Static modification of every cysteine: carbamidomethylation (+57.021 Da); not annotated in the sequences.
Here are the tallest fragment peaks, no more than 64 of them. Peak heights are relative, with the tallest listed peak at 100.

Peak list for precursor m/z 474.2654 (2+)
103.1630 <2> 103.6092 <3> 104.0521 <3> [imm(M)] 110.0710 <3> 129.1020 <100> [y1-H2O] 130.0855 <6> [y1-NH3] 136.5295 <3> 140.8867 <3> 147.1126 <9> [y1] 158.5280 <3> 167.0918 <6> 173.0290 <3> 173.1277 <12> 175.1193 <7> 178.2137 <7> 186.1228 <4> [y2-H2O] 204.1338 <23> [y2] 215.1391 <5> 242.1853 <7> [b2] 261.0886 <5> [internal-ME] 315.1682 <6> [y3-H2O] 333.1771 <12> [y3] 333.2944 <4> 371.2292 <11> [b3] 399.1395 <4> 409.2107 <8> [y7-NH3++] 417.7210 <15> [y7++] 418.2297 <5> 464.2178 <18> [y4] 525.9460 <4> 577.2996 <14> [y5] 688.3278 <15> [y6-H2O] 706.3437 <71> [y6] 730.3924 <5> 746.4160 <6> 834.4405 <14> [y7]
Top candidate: LKEIMEGK (prob. 0.99)
PTMs: none
Formula: C41H74N10O13S
Monoisotopic mass: 946.5158 Da
Precursor mass error: +0.5 ppm
Bonds covered: 7 of 7
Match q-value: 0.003
Order not fixed by the main ion series: none

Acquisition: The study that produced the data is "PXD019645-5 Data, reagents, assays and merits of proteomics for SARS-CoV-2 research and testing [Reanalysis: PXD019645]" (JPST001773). Proteins were proteolysed with trypsin. Analysis was carried out on Orbitrap Fusion Lumos.